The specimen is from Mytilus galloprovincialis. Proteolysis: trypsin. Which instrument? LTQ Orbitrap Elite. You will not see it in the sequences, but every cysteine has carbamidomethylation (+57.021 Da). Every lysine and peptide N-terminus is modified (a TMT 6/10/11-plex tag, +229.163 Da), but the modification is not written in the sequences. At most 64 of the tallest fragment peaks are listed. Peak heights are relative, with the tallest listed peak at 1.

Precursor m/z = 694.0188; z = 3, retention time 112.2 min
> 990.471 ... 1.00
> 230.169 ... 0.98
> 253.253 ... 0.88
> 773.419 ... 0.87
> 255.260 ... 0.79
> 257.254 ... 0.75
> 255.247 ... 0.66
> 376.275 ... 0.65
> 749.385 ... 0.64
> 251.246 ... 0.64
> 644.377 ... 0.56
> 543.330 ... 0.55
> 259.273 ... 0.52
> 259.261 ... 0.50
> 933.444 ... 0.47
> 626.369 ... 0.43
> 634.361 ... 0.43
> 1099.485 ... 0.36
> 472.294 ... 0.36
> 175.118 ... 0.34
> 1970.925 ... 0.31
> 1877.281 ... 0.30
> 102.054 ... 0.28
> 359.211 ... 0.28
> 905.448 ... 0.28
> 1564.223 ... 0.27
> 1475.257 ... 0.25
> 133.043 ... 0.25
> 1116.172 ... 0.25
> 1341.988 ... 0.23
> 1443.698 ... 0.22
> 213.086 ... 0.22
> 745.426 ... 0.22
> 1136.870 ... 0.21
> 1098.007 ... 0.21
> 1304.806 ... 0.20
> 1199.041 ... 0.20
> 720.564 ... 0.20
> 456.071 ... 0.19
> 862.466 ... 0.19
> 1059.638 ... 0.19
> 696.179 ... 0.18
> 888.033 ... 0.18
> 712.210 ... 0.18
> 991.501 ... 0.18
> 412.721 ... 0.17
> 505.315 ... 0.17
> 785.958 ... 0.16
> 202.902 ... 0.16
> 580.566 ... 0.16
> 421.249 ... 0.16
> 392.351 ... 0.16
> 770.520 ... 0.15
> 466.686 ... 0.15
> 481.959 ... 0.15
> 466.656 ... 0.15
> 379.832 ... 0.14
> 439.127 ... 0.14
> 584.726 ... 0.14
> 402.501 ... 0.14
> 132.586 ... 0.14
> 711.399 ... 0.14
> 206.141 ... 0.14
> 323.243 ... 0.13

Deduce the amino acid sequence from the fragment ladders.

At charge 3+, a precursor m/z of 694.0188 gives a neutral mass of 2079.035 Da.

y-ion series, C-terminus onward, starting at 19.018 (water plus a proton):
y1 376.275: +357.257 = K(+229.16)
y2 505.315: +129.040 = E
y3 634.361: +129.046 = E
y4 749.385: +115.024 = D
y5 862.466: +113.081 = L/I
y6 991.501: +129.035 = E
Gap between the last y ion and the whole peptide (MH+): 1088.54 = unidentified residues

The b ladder begins at 1.007 (a proton) and is read from the N-terminus:
b1 359.211: +358.204 = E with the terminal +229.16
b2 472.294: +113.083 = L/I
b3 543.330: +71.036 = A
b4 644.377: +101.047 = T
b5 773.419: +129.042 = E
b6 933.444: +160.025 = C(+57.02)
b7 990.471: +57.027 = G

Between the cleavages of b 990.471 and y 991.501, by the precursor mass: 99.08 = V

Assigned peptide ELATECGVELDEEK, theoretical mass 2079.045 Da. These steps cannot tell L from I.

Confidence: near certain
Interpreted peaks: Imm-E (102.054); Imm-C(cam) (133.043); cleaved tag (230.169); b1 (359.211); y1 (376.275); b2 (472.294); y2 (505.315); b3 (543.330); b4-H2O (626.369); y3 (634.361); b4 (644.377); a5 (745.426); y4 (749.385); b5 (773.419); y5 (862.466); a6 (905.448); b6 (933.444); b7 (990.471); y6 (991.501)